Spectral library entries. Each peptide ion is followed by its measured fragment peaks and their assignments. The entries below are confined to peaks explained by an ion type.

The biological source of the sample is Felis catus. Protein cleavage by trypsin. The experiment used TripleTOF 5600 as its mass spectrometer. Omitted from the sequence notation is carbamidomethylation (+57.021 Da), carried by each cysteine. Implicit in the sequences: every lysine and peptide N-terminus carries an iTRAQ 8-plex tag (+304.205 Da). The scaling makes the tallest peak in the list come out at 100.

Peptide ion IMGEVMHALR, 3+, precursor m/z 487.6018
(104.052 24) <immonium M>
(110.071 47) <immonium H>
(157.132 9) <int. AL-CO>
(158.093 8) <y1-NH3>
(175.117 42) <y1>
(181.109 12) <int. HA-CO>
(185.130 6) <int. AL>
(189.069 7) <int. MG>
(209.104 36) <int. HA>
(248.653 17) <y4 2+>
(269.107 35) <int. MH>
(271.181 7) <y2-NH3>
(286.141 7) <int. GEV>
(288.205 14) <y2>
(322.187 8) <int. HAL>
(340.145 30) <int. MHA>
(342.219 8) <y3-NH3>
(359.240 61) <y3>
(368.173 9) <int. VMH>
(390.295 21) <a1>
(418.291 100) <b1>
(479.268 18) <y4-NH3>
(496.295 90) <y4>
(549.332 27) <b2>
(606.358 36) <b3>
(627.346 22) <y5>
(726.394 16) <y6>
(735.399 60) <b4>
(834.474 6) <b5>
(855.434 6) <y7>
(894.470 5) <y8-H2O>
(912.458 17) <y8>
(1043.525 9) <y9>
Confidence: confident, 99%

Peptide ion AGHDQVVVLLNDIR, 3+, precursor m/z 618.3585
(110.071 43) <immonium H>
(171.148 7) <int. VV-CO>
(175.120 28) <y1>
(199.144 8) <int. VV>
(244.094 11) <int. DQ>
(271.176 12) <y2-NH3>
(288.203 100) <y2>
(312.228 7) <int. VVL>
(343.180 52) <b4 2+>
(348.251 7) <a1>
(376.250 40) <b1>
(433.271 52) <b2>
(500.253 8) <y4-NH3>
(517.273 7) <y4>
(542.335 16) <a3>
(570.326 21) <b3>
(630.360 14) <y5>
(667.352 8) <b4-H2O>
(685.348 26) <b4>
(743.449 35) <y6>
(813.415 11) <b5>
(842.511 32) <y7>
(884.485 18) <a6>
(912.479 22) <b6>
(941.571 45) <y8>
(1011.566 8) <b7>
(1040.643 10) <y9>
Confidence: confident, 99%

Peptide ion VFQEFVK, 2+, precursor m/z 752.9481
(376.287 12) <a1>
(404.279 100) <b1>
(405.180 12) <int. FQE>
(451.317 66) <y1>
(550.396 14) <y2>
(551.352 20) <b2>
(679.408 23) <b3>
(697.445 17) <y3>
(808.462 22) <b4>
(808.499 18) <y4-H2O>
(826.499 20) <y4>
(937.526 13) <b5-H2O>
(954.544 24) <y5>
(955.509 18) <b5>
(1026.592 11) <a6>
(1036.563 14) <b6-H2O>
(1054.599 9) <b6>
(1101.644 61) <y6>
Confidence: confident, 99%

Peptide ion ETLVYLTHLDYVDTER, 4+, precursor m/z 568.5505
(110.071 40) <immonium H>
(136.076 82) <immonium Y>
(175.121 34) <y1>
(305.210 26) <tag ion>
(405.214 55) <y3>
(434.254 100) <b1>
(517.300 55) <b2-H2O>
(520.242 26) <y4>
(535.300 79) <b2>
(648.375 44) <b3>
(782.369 58) <y6>
(897.390 45) <y7>
(1010.492 45) <y8>
(1147.534 28) <y9>
Confidence: confident, 99%

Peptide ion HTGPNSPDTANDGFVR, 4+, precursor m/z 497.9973
(110.071 11) <immonium H>
(158.092 15) <y1-NH3>
(175.118 30) <y1>
(185.094 11) <int. SP>
(205.096 7) <int. GF>
(212.105 11) <int. PN>
(274.190 20) <y2>
(296.124 16) <int. PDT-H2O>
(305.210 6) <tag ion>
(314.133 6) <int. PDT>
(320.125 8) <int. DGF>
(397.214 8) <b5-H2O 2+>
(414.273 21) <a1>
(421.251 10) <y3>
(440.734 19) <b6-H2O 2+>
(461.250 10) <y4-NH3>
(478.280 100) <y4>
(525.300 8) <b2-H2O>
(543.327 9) <b2>
(576.277 8) <y5-NH3>
(582.328 21) <b3-H2O>
(593.305 33) <y5>
(600.340 10) <b3>
(690.327 8) <y6-NH3>
(707.350 26) <y6>
(761.349 7) <y7-NH3>
(811.435 21) <b5>
(880.462 6) <b6-H2O>
(881.442 7) <b6-NH3>
(898.471 26) <b6>
(1092.538 6) <b8-H2O>
(1110.546 7) <b8>
Confidence: confident, 99%